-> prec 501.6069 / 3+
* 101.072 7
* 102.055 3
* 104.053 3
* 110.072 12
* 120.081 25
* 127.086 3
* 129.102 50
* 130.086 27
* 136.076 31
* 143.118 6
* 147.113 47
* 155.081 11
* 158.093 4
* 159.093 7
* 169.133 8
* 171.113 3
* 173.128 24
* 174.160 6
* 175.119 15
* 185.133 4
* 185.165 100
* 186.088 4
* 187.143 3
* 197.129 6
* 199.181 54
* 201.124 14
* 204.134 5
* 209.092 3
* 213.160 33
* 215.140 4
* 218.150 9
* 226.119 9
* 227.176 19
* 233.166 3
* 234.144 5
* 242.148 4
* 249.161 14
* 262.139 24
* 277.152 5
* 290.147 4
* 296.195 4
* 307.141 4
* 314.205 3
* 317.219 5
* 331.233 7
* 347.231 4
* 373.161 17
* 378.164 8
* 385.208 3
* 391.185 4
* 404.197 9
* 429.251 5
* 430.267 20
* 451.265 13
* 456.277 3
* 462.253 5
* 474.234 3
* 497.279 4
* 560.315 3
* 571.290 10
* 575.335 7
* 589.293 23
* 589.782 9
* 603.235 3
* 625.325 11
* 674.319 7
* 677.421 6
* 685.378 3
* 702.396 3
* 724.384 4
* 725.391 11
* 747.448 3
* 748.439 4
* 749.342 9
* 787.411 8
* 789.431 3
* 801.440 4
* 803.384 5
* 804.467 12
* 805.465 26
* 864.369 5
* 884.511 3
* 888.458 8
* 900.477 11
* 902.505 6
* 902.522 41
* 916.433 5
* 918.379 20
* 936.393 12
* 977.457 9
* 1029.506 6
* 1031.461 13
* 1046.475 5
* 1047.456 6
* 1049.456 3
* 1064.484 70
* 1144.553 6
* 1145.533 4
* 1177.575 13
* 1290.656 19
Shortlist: {"VIILSLDRSDEDK": 0.99}
Formula: C64H111N17O24; Calculated mass: 1501.7988 Da; Precursor mass error: +0.1 ppm; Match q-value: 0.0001
Peak identities: 185.165 -> a2, 1064.484 -> y9, 129.102 -> y1-H2O, 147.113 -> y1, 213.160 -> b2, 130.086 -> y1-NH3, 262.139 -> y2, 589.293 -> y10++, 1290.656 -> y11, 1177.575 -> y10, 749.342 -> y6, 977.457 -> y8, 1047.456 -> y9-NH3, 864.369 -> y7, 1046.475 -> y9-H2O, 391.185 -> y3, 102.055 -> imm. E

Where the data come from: The analysed material came from Rattus norvegicus. Endogenous PRG1 (PLPPR4) was immunoprecipitated from primary rat hippocampal neurons at 10 days in vitro to find co-purifying proteins. Four acquisitions compare anti-PRG1 with mouse IgG isotype control immunoprecipitations, each with and without added CaCl2. The enzyme used for digestion was trypsin. The instrument in this experiment was Q Exactive HF-X. Note that fragments of known charge are reported as if singly charged.